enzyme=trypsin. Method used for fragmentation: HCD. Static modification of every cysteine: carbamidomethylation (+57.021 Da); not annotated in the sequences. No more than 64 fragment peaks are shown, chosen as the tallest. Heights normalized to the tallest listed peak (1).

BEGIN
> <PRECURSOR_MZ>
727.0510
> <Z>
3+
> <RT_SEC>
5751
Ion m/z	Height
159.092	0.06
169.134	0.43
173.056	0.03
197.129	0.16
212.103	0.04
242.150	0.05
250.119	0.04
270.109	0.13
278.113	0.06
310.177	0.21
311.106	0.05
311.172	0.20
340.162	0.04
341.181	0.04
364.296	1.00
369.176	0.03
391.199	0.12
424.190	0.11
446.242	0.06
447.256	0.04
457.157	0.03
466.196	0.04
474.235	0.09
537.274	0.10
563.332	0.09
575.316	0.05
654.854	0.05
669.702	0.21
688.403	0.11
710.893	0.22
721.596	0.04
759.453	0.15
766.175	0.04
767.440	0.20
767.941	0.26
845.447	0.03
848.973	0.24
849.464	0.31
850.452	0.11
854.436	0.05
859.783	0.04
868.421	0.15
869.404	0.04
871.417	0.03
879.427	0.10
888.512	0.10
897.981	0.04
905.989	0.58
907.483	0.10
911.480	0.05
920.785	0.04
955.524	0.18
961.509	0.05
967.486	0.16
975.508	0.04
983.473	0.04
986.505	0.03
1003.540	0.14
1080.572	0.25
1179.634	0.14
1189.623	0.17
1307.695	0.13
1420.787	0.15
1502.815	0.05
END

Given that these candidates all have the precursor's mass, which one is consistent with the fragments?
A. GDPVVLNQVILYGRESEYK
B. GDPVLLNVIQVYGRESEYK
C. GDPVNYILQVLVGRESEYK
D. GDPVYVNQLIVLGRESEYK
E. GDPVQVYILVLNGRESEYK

C - GDPVNYILQVLVGRESEYK.

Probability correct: 99%
Peaks accounted for: b2 (173.056), b3 (270.109), y2 (310.177), internal-PVN (311.172), a4 (341.181), b4 (369.176), internal-NYI (391.199), b5-NH3 (466.196), internal-PVNY (474.235), y17^3 (669.702), y12^2 (710.893), y13^2 (767.440), y13^2 13C (767.941), y14^2 (848.973), b8-H2O (854.436), y7 (868.421), y15^2 (905.989), y16^2 (955.524), y8 (967.486), b9-NH3 (983.473), y9 (1080.572), y10 (1179.634), y11 (1307.695), y12 (1420.787)